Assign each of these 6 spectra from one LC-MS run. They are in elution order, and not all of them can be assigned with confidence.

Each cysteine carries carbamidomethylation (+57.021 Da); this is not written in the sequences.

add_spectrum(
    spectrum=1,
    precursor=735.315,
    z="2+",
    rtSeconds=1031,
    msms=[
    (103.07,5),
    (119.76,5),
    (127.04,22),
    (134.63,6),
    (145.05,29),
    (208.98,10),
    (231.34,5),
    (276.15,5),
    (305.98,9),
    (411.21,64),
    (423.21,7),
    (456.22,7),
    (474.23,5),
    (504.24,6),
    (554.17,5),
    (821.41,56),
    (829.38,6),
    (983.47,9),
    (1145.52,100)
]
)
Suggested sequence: unknown

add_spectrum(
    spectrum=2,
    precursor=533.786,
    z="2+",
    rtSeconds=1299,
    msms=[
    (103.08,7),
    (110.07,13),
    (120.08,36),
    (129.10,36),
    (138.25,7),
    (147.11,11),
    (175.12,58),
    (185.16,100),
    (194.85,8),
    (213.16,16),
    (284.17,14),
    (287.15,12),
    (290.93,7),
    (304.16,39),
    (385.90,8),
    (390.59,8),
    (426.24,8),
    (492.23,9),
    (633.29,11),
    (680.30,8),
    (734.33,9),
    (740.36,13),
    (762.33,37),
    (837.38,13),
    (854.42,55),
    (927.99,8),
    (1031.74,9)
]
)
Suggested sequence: VINAENAAHK
Confidence: 0.85
Labelled peaks: imm. H = 110.07; y1-H2O+ = 129.10; y1+ = 147.11; a2+ = 185.16; b2+ = 213.16; y2+ = 284.17; y7+ = 740.36; y8-NH3+ = 837.38; y8+ = 854.42

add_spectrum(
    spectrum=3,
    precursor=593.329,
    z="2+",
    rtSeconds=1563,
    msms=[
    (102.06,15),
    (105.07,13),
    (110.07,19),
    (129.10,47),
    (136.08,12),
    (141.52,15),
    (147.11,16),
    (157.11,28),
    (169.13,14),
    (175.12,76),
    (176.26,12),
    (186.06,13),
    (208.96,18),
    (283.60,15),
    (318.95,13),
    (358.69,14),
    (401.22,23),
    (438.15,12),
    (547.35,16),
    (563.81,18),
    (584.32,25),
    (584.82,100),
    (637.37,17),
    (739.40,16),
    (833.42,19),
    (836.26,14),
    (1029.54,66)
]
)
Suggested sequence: RPVVGQCTIR
Confidence: 0.75
Labelled peaks: y1-H2O+ = 157.11; y1+ = 175.12; prec-H2O++ = 584.32; prec-NH3++ = 584.82; b6+ = 637.37; y7+ = 833.42; y9+ = 1029.54

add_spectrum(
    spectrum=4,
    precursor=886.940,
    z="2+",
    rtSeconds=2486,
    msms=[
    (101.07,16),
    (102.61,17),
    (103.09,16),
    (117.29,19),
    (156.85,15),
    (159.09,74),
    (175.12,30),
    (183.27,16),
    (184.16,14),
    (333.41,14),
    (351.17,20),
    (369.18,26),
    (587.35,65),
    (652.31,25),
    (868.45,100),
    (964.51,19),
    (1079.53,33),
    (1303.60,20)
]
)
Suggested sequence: unassigned

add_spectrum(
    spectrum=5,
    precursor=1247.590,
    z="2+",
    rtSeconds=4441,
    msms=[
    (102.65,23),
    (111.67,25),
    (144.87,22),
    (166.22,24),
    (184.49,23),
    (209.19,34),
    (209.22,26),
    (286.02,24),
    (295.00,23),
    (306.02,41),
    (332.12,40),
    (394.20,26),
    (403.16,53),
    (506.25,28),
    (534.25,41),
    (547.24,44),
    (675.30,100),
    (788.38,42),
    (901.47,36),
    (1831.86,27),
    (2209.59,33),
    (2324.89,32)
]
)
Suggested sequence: unassigned

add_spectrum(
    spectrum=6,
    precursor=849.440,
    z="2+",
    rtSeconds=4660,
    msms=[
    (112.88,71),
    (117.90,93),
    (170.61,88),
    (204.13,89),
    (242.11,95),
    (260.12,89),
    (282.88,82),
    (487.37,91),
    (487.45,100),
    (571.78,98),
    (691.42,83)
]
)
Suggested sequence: STAMDTLSSLVFQLGK
Confidence: 0.45
Labelled peaks: y2+ = 204.13; b3-H2O+ = 242.11; b3+ = 260.12; y6+ = 691.42

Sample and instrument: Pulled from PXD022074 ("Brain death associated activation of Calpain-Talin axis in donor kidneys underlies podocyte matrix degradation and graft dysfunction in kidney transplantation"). Species: Homo sapiens. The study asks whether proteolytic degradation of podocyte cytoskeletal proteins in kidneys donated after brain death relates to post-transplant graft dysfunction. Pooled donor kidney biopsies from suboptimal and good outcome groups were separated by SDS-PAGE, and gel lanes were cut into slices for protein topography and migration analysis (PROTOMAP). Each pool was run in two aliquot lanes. Conditions of this sample: run type: fraction series; material: kidney cortex biopsy, pooled; fraction: gel slice 05. Cleavage enzyme: trypsin. Data were collected on Q Exactive HF.